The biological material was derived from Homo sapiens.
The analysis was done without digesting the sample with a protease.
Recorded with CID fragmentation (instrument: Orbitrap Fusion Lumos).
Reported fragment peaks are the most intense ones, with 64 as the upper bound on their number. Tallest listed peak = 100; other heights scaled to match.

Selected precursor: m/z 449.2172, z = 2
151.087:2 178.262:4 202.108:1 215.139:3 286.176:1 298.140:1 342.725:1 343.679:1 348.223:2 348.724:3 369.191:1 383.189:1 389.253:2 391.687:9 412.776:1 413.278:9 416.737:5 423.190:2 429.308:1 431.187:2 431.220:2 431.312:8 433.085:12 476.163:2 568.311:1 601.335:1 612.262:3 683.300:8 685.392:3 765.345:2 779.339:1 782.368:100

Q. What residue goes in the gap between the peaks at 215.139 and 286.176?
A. The spacing of 71.037 matches alanine (A), whose residue mass is 71.037.

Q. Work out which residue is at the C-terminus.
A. P = proline.

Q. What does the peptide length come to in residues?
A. Number of residues: 9.

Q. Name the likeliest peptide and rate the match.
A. AEEPNAAVP 95%

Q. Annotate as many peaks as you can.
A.
- 215.139: y2
- 286.176: y3
- 568.311: y6
- 612.262: b6
- 683.300: b7
- 782.368: b8
- 765.345: b8-NH3

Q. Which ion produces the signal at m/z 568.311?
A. The m/z 568.311 peak is y6, meaning the last 6 residues (PNAAVP), charge 1+.